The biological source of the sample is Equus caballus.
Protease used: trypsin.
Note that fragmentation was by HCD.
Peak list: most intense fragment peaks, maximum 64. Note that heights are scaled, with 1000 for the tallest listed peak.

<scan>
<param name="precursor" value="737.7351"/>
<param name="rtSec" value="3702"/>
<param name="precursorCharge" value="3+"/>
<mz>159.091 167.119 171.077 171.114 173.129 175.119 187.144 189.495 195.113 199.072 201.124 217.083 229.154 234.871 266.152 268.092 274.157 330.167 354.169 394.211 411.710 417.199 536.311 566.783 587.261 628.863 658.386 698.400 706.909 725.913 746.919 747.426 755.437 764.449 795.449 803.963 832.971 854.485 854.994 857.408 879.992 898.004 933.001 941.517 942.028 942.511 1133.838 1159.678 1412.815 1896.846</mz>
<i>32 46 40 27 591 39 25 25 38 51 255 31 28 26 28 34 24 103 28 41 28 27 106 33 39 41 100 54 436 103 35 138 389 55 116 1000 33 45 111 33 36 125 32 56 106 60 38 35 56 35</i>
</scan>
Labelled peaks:
internal PP-CO: 167.119
a2: 173.129
y1: 175.119
internal PP: 195.113
internal ES-H2O: 199.072
b2: 201.124
internal ES: 217.083
internal PPA: 266.152
b3: 330.167
internal PPAQ: 394.211
b4: 417.199
y13(2+): 658.386
y14-NH3(2+): 698.400
y14(2+): 706.909
y15-NH3(2+): 746.919
y7-NH3: 747.426
y15(2+): 755.437
y7: 764.449
y16-NH3(2+): 795.449
y16(2+): 803.963
y17(2+): 854.485
y18(2+): 898.004
y19-NH3(2+): 933.001
y19(2+): 941.517
y14: 1412.815
First choice: SLESSTPPPPAQALAPAPARPR
Conf.: 0.90
Mods: none
Chemical formula: C97H159N29O30
Theoretical neutral mass: 2210.1808 Da
Precursor error: +1.2 ppm
Protein: Epidermal growth factor receptor kinase substrate 8-like protein 1 (EPS8L1, A0A9L0RE96)
Residues: 550-571
Order not fixed by the main ion series: S1-L2, P10-A15, P16-P21